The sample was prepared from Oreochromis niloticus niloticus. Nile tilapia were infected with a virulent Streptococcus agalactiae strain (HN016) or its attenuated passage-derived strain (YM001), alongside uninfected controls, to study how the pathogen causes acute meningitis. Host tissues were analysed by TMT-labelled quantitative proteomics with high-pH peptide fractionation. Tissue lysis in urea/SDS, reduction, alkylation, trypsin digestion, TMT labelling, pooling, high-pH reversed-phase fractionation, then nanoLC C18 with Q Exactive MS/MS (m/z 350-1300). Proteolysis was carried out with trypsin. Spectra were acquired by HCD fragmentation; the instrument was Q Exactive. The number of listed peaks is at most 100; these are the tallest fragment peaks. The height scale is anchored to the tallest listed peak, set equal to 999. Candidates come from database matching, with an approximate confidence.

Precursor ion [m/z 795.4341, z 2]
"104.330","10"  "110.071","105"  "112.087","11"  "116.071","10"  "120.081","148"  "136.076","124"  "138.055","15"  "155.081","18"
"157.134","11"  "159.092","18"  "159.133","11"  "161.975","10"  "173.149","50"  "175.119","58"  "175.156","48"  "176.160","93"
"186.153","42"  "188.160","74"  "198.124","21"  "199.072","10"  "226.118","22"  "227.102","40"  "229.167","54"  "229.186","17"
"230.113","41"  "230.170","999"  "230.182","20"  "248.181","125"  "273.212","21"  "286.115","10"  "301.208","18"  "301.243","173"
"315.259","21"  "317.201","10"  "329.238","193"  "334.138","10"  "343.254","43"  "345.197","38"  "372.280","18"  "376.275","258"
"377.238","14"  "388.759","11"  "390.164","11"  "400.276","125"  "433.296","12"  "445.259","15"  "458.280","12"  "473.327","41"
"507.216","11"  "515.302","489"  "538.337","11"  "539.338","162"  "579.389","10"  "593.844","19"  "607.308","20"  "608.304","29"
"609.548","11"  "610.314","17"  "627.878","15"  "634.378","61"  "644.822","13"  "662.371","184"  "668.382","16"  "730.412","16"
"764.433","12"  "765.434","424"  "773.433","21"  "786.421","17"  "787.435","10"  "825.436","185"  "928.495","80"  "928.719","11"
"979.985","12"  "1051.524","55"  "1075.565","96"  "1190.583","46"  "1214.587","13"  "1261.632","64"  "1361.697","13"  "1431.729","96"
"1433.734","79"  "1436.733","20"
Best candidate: [TMT6plex]-VADFYPEYK[TMT6plex] (confidence 99%)
Modifications: a TMT 6/10/11-plex tag on the N-terminus and a TMT 6/10/11-plex tag on K9
Monoisotopic mass: 1588.8543 Da
Precursor mass error: -0.4 ppm
Bond coverage: 8 of 8
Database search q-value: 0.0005
From protein: V-type proton ATPase subunit (ATP6V0D1, A0A669BAP2)
Position in protein: 292-300
Species: Oreochromis niloticus
Precursor neutral mass: 1588.854 Da
Peptide ends: one end was not made by the enzyme
Peak annotations:
Imm-F: 120.081
Imm-Y: 136.076
int(PE): 227.102
whole tag: 230.170
a1: 301.243
b1: 329.238
int(ADF): 334.138
a2: 372.280
y1: 376.275
int(YPE): 390.164
b2: 400.276
b3: 515.302
y2: 539.338
a4: 634.378
b4: 662.371
y3: 668.382
y4: 765.434
b5: 825.436
y5: 928.495
b7: 1051.524
y6: 1075.565
y7: 1190.583
b8: 1214.587
y8: 1261.632